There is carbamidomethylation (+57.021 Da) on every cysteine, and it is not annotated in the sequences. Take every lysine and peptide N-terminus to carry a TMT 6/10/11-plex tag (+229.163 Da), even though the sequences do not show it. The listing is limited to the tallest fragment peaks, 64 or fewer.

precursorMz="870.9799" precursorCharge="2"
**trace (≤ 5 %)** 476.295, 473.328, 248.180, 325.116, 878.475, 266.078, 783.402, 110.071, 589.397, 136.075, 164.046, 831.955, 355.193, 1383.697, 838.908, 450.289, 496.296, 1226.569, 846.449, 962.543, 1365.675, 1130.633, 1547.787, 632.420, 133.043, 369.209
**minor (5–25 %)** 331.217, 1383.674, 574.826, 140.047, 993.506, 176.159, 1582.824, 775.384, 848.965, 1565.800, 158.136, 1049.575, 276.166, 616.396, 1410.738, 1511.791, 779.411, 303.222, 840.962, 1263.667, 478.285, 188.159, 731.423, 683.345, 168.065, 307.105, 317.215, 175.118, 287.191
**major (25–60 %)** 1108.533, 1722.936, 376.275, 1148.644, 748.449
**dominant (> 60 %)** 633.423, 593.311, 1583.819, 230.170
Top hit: TFDVSVDDTRK - very strong, 99%
Modifications: only the fixed ones
Elemental formula: C70[13C]8H127N17[15N]2O25
Theoretical neutral mass: 1739.9460 Da
Precursor mass error: -0.4 ppm
Bond coverage: 9 of 10
Protein's organism: Nematostella vectensis
Order not shown by the fragments: T9-R10
Ion assignments: 376.28 (y1), 633.42 (y3), 748.45 (y4), 962.54 (y6), 1049.58 (y7), 1148.64 (y8), 574.83 (y8^2), 1263.67 (y9), 1410.74 (y10), 331.22 (b1), 478.29 (b2), 593.31 (b3), 779.41 (b5), 878.48 (b6), 993.51 (b7), 1108.53 (b8), 1365.68 (b10), 683.35 (b10^2), 616.40 (y3-NH3), 731.42 (y4-NH3), 846.45 (y5-NH3), 1130.63 (y8-H2O), 303.22 (a1), 450.29 (a2), 230.17 (tag ion)

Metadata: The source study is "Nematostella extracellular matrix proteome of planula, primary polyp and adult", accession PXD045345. Sampled organism(s): Nematostella vectensis. Experimental condition: material: decellularized mesoglea (extracellular matrix). Proteins were digested with trypsin. The mass spectrometer used for acquisition was Q Exactive.